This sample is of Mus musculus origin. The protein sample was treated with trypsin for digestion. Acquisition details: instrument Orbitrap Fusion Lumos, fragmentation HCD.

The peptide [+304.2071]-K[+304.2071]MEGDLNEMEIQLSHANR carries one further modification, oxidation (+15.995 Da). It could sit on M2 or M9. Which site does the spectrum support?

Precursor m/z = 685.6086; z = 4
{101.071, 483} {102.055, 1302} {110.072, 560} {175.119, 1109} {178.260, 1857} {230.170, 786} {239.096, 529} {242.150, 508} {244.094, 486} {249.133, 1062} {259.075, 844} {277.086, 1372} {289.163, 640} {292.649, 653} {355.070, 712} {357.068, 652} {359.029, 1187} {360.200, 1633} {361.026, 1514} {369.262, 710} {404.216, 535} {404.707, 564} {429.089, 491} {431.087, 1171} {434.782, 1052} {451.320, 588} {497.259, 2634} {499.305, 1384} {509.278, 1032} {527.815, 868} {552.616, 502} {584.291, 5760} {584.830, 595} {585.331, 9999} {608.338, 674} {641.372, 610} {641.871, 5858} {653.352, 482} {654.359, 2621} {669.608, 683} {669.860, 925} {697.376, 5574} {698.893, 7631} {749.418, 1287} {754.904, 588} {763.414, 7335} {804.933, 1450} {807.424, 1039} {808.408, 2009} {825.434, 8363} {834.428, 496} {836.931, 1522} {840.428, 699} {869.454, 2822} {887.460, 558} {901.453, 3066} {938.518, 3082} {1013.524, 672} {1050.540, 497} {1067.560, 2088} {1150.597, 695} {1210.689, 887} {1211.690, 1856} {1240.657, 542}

The fragment evidence, b5^2+ at 585.331, b7^2+ at 698.893 and b8^2+ at 763.414, agrees with M9 but not with M2. [+304.2071]-K[+304.2071]MEGDLNEM[+15.9949]EIQLSHANR, with M9 as the site.

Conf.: 0.99
Ion assignments: Q immonium = 101.071, E immonium = 102.055, H immonium = 110.072, y1 = 175.119, internal IQ = 242.150, internal NE = 244.094, y4^2+ = 249.133, internal EM[+15.9949]-18 = 259.075, internal EM[+15.9949] = 277.086, y2 = 289.163, y5^2+ = 292.649, y3 = 360.200, b1^2+ = 369.262, y7-18^2+ = 404.216, y7-17^2+ = 404.707, b2^2+ = 434.782, y4 = 497.259, b3^2+ = 499.305, b4^2+ = 527.815, y5 = 584.291, b5^2+ = 585.331, b6^2+ = 641.871, prec-64^4+ = 669.608, prec-64^4+ isotope = 669.860, y6 = 697.376, b7^2+ = 698.893, b8-17^2+ = 754.904, b8^2+ = 763.414, y7-18 = 807.424, y7-17 = 808.408, y7 = 825.434, b9^2+ = 836.931, b10^2+ = 901.453, y8 = 938.518, y9-17 = 1050.540, y9 = 1067.560, y10-64 = 1150.597